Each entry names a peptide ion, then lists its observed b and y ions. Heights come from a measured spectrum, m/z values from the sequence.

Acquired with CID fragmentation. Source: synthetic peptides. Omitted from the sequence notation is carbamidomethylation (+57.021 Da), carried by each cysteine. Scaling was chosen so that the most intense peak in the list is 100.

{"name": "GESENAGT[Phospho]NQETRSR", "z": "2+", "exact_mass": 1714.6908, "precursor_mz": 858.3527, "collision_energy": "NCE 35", "mz": [262.151,403.146,418.252,445.726,517.189,519.300,564.743,588.226,600.262,645.247,648.342,657.283,721.805,727.781,765.321,771.297,776.401,826.261,829.842,890.444,1071.458,1128.479,1197.406,1199.516,1298.453,1313.559,1454.554,1541.586], "rel": [3,2,5,16,3,37,4,8,21,2,22,36,14,9,93,3,30,6,1,100,7,10,5,7,2,1,11,3], "label": ["y2","b4","y3","y7²⁺","b5","y4","y9²⁺","b6","y10²⁺","b7","y5","y11²⁺","y12²⁺","b13²⁺","y13²⁺","b14²⁺","y6","b8","y14²⁺","y7","y8","y9","b11","y10","b12","y11","b13","b14"]}

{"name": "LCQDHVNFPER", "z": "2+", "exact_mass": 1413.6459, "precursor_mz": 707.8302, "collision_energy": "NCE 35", "mz": [274.122,381.201,401.214,402.181,434.193,449.730,507.727,517.208,548.283,556.253,571.273,620.774,651.288,654.266,662.326,753.335,761.394,867.378,898.453,1013.480,1014.446,1141.538,1240.542], "rel": [12,7,49,15,5,15,7,17,49,7,20,10,61,44,100,44,41,27,59,27,78,37,15], "label": ["b2","y6²⁺","y3","b3","b7²⁺","y7²⁺","b8²⁺","b4","y4","b9²⁺","y9²⁺","b10²⁺","y10²⁺","b5","y5","b6","y6","b7","y7","y8","b8","y9","b10"]}

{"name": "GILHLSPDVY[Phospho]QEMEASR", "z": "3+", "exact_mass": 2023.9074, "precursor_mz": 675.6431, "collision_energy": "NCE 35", "mz": [211.132,262.151,284.197,297.139,311.190,333.188,417.229,421.256,425.690,462.231,466.764,534.340,547.205,588.278,593.271,596.739,621.372,652.308,654.252,702.779,716.829,718.425,722.314,746.295,782.349,802.837,833.452,846.871,850.372,871.366,882.389,925.905,927.908,932.520,984.450,1093.402,1175.550,1303.608,1432.651], "rel": [1,20,1,4,3,24,7,2,11,51,14,10,25,52,63,21,39,78,28,45,100,24,41,6,55,5,23,59,22,5,29,10,7,37,6,11,11,2,2], "label": ["b4²⁺","y2","b3","y5²⁺","b6²⁺","y3","b8²⁺","b4","y7²⁺","y4","b9²⁺","b5","y8²⁺","b10²⁺","y5","y9²⁺","b6","b11²⁺","y10²⁺","y11²⁺","b12²⁺","b7","y6","y12²⁺","b13²⁺","y13²⁺","b8","b14²⁺","y7","y14²⁺","b15²⁺","b16²⁺","y15²⁺","b9","y16²⁺","y8","b10","b11","b12"]}

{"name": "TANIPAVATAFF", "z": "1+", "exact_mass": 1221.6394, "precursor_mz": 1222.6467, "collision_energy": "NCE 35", "mz": [400.219,568.309,655.345,667.377,726.382,738.414,823.435,839.462,910.499,936.519,1050.562,1057.568], "rel": [1,2,3,14,2,15,53,15,65,6,4,100], "label": ["b4","b6","y6","b7","y7","b8","y8","b9","b10","y9","y10","b11"]}

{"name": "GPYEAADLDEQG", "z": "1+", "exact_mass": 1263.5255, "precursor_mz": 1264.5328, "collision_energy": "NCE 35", "mz": [447.187,518.225,561.251,589.262,676.278,704.289,747.316,817.373,818.353,932.400,947.395,1061.442,1110.459,1189.501], "rel": [2,3,3,9,4,20,6,41,13,50,8,42,3,100], "label": ["b4","b5","y5","b6","y6","b7","y7","b8","y8","b9","y9","b10","y10","b11"]}

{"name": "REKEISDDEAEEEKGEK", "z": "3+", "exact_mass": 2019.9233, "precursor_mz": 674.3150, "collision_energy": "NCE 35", "mz": [231.140,276.155,286.151,328.690,333.177,360.182,372.206,414.246,424.703,429.719,460.222,461.272,487.233,524.743,543.289,551.754,582.257,587.273,590.314,639.770,651.794,656.373,683.286,716.315,719.357,739.828,743.405,780.837,804.350,844.884,848.400,858.432,868.397,873.395,919.437,932.918,937.916,973.458,1048.479,1102.501,1163.506,1173.538,1278.533,1302.581,1365.565,1431.623,1560.666], "rel": [2,2,6,4,25,2,7,12,3,31,23,29,38,15,26,14,32,13,26,6,18,23,7,17,48,15,8,30,4,31,62,38,5,16,67,5,100,34,19,15,16,7,6,5,4,2,2], "label": ["y4²⁺","y2","b2","b5²⁺","y3","y6²⁺","b6²⁺","b3","y7²⁺","b7²⁺","y8²⁺","y4","b8²⁺","y9²⁺","b4","b9²⁺","y10²⁺","b10²⁺","y5","y11²⁺","b11²⁺","b5","y12²⁺","b12²⁺","y6","y13²⁺","b6","b13²⁺","y14²⁺","b14²⁺","y7","b7","y15²⁺","b15²⁺","y8","y16²⁺","b16²⁺","b8","y9","b9","y10","b10","y11","b11","y12","b12","b13"]}

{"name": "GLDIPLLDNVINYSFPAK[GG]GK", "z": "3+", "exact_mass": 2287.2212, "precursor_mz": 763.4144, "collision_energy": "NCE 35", "mz": [286.140,399.224,563.288,609.361,614.362,619.830,722.445,726.386,783.899,840.441,848.462,896.983,945.510,1002.052,1059.565,1125.569,1277.710], "rel": [13,13,1,1,7,1,2,1,6,4,2,3,100,6,25,1,1], "label": ["b3","b4","y9²⁺","b6","y5","y10²⁺","b7","y12²⁺","y13²⁺","y14²⁺","y7","y15²⁺","y16²⁺","y17²⁺","y18²⁺","y9","b12"]}

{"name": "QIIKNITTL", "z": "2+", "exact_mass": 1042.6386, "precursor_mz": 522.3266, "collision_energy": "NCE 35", "mz": [233.150,242.150,334.197,355.234,401.755,406.255,447.281,456.779,483.329,561.324,689.419,710.456,802.503,811.504,912.551], "rel": [83,19,43,7,14,7,74,100,7,14,50,17,67,43,7], "label": ["y2","b2","y3","b3","y7²⁺","b7²⁺","y4","b8²⁺","b4","y5","y6","b6","y7","b7","b8"]}

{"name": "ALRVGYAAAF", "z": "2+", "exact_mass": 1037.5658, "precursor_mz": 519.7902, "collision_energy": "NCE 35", "mz": [166.086,237.123,308.160,341.230,379.198,401.732,437.251,440.298,497.319,542.261,599.282,660.383,698.351,731.420,802.457,854.452,873.494], "rel": [13,15,3,5,4,23,100,2,6,1,1,8,5,10,43,2,45], "label": ["y1","y2","y3","b3","y4","b8²⁺","b9²⁺","b4","b5","y5","y6","b6","y7","b7","b8","y8","b9"]}